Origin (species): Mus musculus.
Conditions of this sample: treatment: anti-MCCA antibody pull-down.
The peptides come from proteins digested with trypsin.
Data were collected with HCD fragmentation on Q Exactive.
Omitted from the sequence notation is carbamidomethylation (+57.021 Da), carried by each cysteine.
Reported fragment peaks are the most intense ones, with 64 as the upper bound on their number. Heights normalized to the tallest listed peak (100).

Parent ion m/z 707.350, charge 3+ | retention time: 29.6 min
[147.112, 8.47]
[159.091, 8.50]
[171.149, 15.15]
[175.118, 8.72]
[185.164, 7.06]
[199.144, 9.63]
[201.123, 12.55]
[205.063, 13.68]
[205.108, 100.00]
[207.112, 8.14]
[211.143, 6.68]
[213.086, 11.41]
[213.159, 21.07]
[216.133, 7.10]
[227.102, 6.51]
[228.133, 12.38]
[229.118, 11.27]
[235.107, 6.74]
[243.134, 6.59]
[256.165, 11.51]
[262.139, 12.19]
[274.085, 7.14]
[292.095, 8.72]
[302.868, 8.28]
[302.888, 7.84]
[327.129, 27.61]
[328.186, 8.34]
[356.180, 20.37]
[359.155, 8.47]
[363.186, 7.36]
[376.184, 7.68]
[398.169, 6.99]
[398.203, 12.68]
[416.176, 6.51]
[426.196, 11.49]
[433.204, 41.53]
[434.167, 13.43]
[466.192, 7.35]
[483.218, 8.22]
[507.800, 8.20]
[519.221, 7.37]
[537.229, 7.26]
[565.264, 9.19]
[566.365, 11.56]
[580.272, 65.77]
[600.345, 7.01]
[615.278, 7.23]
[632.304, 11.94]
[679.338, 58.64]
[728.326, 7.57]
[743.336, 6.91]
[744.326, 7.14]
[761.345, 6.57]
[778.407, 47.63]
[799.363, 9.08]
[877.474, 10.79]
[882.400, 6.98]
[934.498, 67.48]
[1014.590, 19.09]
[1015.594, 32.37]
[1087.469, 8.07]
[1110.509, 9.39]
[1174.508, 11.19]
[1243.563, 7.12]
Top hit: GM[Oxidation]SLNLEPDNVGVVVFGNDK
How sure: 99%
Modifications: oxidation on M2
Formula: C91H146N24O32S
Explained intensity: 59%
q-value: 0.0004
Fragment annotation:
147.112: y1
262.139: y2
376.184: y3
433.204: y4
580.272: y5
679.338: y6
778.407: y7
877.474: y8
934.498: y9
205.063: b2
292.095: b3
519.221: b5
632.304: b6
761.345: b7
1087.469: b10
1243.563: b12
359.155: y3-NH3
416.176: y4-NH3
274.085: b3-H2O
615.278: b6-NH3
743.336: b7-H2O
744.326: b7-NH3
171.149: VV-CO internal
199.144: VV internal
201.123: SL internal
213.086: PD internal
227.102: EP internal
228.133: LN internal
243.134: LE internal
256.165: VGV internal
327.129: PDN internal
426.196: PDNV internal
434.167: FGND internal
483.218: PDNVG internal